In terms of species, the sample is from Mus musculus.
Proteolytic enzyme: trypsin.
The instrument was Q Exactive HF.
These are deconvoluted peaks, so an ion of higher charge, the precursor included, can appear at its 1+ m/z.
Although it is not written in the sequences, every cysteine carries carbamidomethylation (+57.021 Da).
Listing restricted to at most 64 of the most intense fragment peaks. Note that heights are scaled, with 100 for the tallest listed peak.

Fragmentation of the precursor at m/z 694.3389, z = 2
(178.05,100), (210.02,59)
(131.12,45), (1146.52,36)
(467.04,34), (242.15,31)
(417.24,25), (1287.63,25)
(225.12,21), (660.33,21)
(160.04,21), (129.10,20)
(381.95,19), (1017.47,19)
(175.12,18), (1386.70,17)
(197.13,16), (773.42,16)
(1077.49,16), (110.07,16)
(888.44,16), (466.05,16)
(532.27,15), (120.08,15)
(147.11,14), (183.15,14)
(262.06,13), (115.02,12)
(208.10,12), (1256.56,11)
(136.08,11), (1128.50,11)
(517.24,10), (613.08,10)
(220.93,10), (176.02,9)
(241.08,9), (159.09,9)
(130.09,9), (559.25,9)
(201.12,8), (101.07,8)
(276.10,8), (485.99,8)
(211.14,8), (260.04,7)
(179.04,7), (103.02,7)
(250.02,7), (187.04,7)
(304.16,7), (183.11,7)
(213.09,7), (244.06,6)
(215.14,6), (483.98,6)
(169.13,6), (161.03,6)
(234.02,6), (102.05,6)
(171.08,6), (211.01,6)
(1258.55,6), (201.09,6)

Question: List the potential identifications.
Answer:
- LQEEDLQDLER - high

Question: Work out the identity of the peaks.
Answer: 1146.52 y9, 242.15 b2, 417.24 y3, 225.12 b2-NH3, 660.33 y5, 1017.47 y8, 175.12 y1, 773.42 y6, 888.44 y7, 532.27 y4, 1256.56 y10-H2O, 1128.50 y9-H2O, 101.07 immonium Q, 304.16 y2, 102.05 immonium E

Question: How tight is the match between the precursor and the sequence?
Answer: Theory gives m/z 694.3386; the error is then +0.4 ppm.

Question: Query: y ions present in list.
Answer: y1, y2, y3, y4, y5, y6, y7, y8 and y9.

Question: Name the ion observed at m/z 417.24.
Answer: You are looking at y3 at m/z 417.24, which corresponds to the last 3 residues (LER), charge 1+.

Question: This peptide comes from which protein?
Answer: Cilia- and flagella-associated protein 45 (Cfap45, Q9D9U9), residues 293 to 303.